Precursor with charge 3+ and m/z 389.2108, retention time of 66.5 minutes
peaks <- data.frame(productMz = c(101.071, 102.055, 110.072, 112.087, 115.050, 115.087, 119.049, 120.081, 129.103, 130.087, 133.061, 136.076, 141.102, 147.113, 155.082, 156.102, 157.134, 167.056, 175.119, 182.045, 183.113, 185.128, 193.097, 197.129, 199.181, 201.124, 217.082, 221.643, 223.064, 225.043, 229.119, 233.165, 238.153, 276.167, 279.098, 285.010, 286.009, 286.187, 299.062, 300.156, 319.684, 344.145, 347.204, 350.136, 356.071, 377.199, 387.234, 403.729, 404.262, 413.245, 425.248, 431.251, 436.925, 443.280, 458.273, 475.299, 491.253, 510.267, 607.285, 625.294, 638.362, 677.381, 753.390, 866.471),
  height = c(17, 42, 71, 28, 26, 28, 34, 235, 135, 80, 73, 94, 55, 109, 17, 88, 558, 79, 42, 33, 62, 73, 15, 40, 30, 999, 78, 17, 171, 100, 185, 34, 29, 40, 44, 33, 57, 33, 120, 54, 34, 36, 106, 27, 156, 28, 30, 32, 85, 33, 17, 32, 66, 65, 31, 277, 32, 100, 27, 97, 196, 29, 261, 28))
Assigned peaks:
  102.06 E immonium
  112.09 R-NH3 immonium
  136.08 Y immonium
  175.12 y1
  201.12 a2
  229.12 b2
  238.15 y4²⁺
  300.16 b3
  319.68 y5²⁺
  347.20 y3
  458.27 y4-NH3
  475.30 y4
  638.36 y5
  866.47 y7
Possible sequences:
1. LDAEVYKTAR - 0.98
Monoisotopic mass: 1164.6139 Da
Explained intensity: 36%
Bond coverage: 6 of 9
Species: Mus musculus
Observed mass: 1164.611 Da
Order not shown by the fragments: L1-D2, E4-V5, T8-A9

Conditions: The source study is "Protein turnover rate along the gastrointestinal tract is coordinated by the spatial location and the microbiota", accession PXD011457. Species of origin: Mus musculus. Sample conditions: fraction: SAX fraction pH 11. Digestion protease: trypsin. Tandem mass spectra were obtained by HCD.